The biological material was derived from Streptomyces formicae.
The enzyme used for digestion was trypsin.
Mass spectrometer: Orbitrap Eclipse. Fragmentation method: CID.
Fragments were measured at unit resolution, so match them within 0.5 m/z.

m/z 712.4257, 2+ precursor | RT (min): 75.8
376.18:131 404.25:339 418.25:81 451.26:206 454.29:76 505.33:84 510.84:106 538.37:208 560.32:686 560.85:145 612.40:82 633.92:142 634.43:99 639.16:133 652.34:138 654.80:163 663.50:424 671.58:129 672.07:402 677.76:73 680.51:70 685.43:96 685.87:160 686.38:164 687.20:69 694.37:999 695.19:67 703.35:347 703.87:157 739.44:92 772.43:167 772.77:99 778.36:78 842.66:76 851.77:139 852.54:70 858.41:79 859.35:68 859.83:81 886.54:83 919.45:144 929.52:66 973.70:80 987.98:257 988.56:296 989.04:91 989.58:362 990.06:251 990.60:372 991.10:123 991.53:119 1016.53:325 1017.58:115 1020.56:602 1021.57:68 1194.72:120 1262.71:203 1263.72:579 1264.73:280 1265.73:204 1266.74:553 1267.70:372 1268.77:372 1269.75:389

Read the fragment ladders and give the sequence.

The precursor ion (m/z 712.4257, charge 2+) has a neutral mass of 1422.837 Da.

y ions in order from the C-terminus, measured from water plus a proton (19.018):
y1 451.26: +432.24 = K(+304.21)
y2 538.37: +87.11 = S
y3 685.43: +147.06 = F
y4 772.43: +87.00 = S
y5 919.45: +147.02 = F
y6 1020.56: +101.11 = T
Interval from the last y ion to the full peptide (MH+): 403.28 = V with the terminal +304.21

In the b series, reading runs from the N-terminus and begins at a proton (1.007):
b1 404.25: +403.24 = V with the terminal +304.21
b2 505.33: +101.08 = T
b3 652.34: +147.01 = F
b4 739.44: +87.10 = S
b5 886.54: +147.10 = F
b6 973.70: +87.16 = S
From the final b ion to the whole peptide (MH+ minus water): 432.13 = K(+304.21)

Spectrum assigned to [TMTpro]-VTFSFSK[TMTpro] (calc. 1422.837 Da).

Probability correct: 99%
What each peak is: 376.18 -> a1+; 404.25 -> b1+; 451.26 -> y1+; 505.33 -> b2+; 510.84 -> y6++; 538.37 -> y2+; 634.43 -> b3-H2O+; 652.34 -> b3+; 685.43 -> y3+; 703.35 -> precursor-H2O++; 739.44 -> b4+; 772.43 -> y4+; 858.41 -> a5+; 886.54 -> b5+; 919.45 -> y5+; 973.70 -> b6+; 1020.56 -> y6+; 1021.57 -> y6+ iso1